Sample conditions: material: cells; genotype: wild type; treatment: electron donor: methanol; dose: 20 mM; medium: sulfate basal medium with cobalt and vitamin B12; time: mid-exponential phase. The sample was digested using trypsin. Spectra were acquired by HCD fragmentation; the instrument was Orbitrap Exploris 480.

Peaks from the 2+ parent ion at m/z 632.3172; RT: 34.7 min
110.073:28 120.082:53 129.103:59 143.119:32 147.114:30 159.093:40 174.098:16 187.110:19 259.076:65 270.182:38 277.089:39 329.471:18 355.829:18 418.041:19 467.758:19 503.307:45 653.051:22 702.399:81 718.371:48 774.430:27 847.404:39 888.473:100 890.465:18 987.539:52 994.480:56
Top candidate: EM[Oxidation]VWAQWGLK
P(correct): 0.99
Alternatives: none close
PTMs: oxidation on M2; Molecular formula: C59H86N14O15S; Precursor error: +6.4 ppm; Bonds covered: 5 of 9; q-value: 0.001; Protein: Heterodisulfide reductase subunit E (C3Y92_17690, A0A4P6HNY6); Position in protein: 51-60
Annotation: 147.114 (y1), 503.307 (y4), 702.399 (y6), 888.473 (y7), 987.539 (y8), 277.089 (b2), 129.103 (y1-H2O), 259.076 (b2-H2O), 159.093 (immonium W)